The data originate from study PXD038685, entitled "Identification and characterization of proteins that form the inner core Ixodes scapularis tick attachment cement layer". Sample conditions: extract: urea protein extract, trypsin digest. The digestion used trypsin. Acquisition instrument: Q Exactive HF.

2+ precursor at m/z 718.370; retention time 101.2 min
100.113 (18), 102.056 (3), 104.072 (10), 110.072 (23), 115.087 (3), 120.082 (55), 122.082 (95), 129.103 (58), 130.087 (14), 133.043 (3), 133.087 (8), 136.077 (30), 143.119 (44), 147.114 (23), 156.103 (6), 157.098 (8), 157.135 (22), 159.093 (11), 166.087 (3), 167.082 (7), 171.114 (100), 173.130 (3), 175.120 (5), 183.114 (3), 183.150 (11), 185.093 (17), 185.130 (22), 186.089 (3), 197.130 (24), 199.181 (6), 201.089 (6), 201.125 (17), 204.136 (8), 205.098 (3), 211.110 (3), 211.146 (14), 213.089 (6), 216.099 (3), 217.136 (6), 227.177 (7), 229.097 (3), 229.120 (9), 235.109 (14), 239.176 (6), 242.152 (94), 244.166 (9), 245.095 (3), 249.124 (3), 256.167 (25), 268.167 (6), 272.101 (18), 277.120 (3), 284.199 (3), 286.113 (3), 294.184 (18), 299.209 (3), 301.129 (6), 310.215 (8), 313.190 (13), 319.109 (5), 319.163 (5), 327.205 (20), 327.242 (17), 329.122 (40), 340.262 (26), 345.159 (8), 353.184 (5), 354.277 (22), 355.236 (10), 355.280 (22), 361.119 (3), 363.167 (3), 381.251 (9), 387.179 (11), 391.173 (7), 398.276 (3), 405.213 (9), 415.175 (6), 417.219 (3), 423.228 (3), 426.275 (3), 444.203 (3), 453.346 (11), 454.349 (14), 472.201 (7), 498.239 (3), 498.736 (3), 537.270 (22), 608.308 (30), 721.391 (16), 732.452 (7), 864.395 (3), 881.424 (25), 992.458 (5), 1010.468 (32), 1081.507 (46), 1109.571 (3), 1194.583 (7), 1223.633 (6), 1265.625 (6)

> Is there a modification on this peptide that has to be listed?
Yes, this peptide carries carbamidomethylation on C7.

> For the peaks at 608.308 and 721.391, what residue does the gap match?
For a gap of 113.083, the match is leucine or isoleucine (L/I), with residue mass 113.084.

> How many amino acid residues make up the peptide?
13 residues.

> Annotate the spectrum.
147.114 is y1, 294.184 is y2, 423.228 is y3, 537.270 is y4, 608.308 is y5, 721.391 is y6, 881.424 is y7, 1010.468 is y8, 1081.507 is y9, 1194.583 is y10, 1265.625 is y11, 171.114 is b2, 242.152 is b3, 355.236 is b4, 426.275 is b5, 129.103 is y1-H2O, 130.087 is y1-NH3, 405.213 is y3-H2O, 864.395 is y7-NH3, 992.458 is y8-H2O, 143.119 is a2, 327.242 is a4, 398.276 is a5, 256.167 is internal-AAL, 327.205 is internal-AALA, 345.159 is internal-C(+57.02)IA, 361.119 is internal-AEC(+57.02), 102.056 is immonium E, 120.082 is immonium F, 133.043 is immonium C(cam)

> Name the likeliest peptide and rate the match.
VAALAEC(+57.02)IANEFK (0.99)